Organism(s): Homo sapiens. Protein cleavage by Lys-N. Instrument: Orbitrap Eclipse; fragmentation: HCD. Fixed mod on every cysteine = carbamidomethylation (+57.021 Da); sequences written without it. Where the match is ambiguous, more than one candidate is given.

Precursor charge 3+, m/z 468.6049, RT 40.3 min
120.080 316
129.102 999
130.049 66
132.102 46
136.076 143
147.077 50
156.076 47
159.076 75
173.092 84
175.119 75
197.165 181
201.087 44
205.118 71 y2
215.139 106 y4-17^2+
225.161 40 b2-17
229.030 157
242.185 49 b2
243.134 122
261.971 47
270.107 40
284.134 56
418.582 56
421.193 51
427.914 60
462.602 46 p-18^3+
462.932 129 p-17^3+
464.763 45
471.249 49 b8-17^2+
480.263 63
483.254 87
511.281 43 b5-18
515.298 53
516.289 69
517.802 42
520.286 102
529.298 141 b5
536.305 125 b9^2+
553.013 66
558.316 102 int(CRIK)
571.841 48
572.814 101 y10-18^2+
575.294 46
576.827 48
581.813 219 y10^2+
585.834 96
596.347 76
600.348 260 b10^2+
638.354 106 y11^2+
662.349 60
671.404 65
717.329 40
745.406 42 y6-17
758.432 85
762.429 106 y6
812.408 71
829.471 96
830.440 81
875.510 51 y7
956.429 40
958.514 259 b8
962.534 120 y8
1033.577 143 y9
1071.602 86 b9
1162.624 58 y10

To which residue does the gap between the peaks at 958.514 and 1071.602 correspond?
Gap 113.088: leucine or isoleucine (L/I), residue mass 113.084.

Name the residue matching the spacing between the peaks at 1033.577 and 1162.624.
Observed 129.047, residue mass 129.043, matched to glutamate (E).

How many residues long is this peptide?
12 residues long.

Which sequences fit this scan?
KIEASLCRIKVS
Assignment confidence: 99%
Runners-up: none close

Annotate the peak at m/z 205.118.
The peak at m/z 205.118 is the ion y2, which here means the last 2 residues (VS), charge 1+.

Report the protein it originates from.
Guanine nucleotide-binding protein G(I)/G(S)/G(O) subunit gamma-3 (GNG3, P63215), residues 24 to 35.

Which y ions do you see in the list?
y2, y6, y7, y8, y9, y10 and y11.

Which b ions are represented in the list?
b2, b5, b8, b9 and b10.